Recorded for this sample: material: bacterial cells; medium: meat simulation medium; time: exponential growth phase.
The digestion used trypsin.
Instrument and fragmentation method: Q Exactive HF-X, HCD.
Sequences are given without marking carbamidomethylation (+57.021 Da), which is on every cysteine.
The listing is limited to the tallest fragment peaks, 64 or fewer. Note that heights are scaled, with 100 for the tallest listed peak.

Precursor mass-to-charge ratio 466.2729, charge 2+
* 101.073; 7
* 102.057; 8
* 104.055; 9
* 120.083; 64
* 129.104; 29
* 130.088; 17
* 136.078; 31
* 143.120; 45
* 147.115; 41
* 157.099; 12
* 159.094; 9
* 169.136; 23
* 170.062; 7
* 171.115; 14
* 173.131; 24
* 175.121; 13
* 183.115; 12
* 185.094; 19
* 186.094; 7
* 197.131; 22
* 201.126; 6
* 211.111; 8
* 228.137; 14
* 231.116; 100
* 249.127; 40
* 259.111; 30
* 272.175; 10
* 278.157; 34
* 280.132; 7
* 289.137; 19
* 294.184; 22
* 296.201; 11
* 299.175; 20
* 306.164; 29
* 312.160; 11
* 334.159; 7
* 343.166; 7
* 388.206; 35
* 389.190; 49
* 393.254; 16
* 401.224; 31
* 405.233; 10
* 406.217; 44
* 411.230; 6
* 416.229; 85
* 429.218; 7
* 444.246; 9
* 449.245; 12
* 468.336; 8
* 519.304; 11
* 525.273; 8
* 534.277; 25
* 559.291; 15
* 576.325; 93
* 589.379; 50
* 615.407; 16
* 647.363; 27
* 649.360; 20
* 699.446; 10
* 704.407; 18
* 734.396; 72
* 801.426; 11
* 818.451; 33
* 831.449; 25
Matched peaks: immonium F = 120.083, y1-H2O = 129.104, y1-NH3 = 130.088, y1 = 147.115, b2-NH3 = 211.111, b2 = 228.137, y2 = 294.184, b3 = 343.166, y3 = 393.254, y5 = 589.379, y6 = 704.407, y7-NH3 = 801.426, y7 = 818.451
Proposed peptide: INDPVVFK, probability 99%
Molecular formula: C44H70N10O12
Theoretical neutral mass: 930.5175 Da
Precursor error: +14.8 ppm
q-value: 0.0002
Protein match: PTS fructose transporter subunit IIC (CKN69_07615, A0A7Z8CYA2)
Protein positions: 38-45
Taxon: Carnobacterium divergens
Neutral mass: 930.531 Da
Stretches of unproven order: P4-V5
Looks chimeric with: VPSIEMVR [z=2] - y1 = 175.121, b2 = 197.131, y3 = 405.233, y4 = 534.277, y5 = 647.363, y6 = 734.396, y7 = 831.449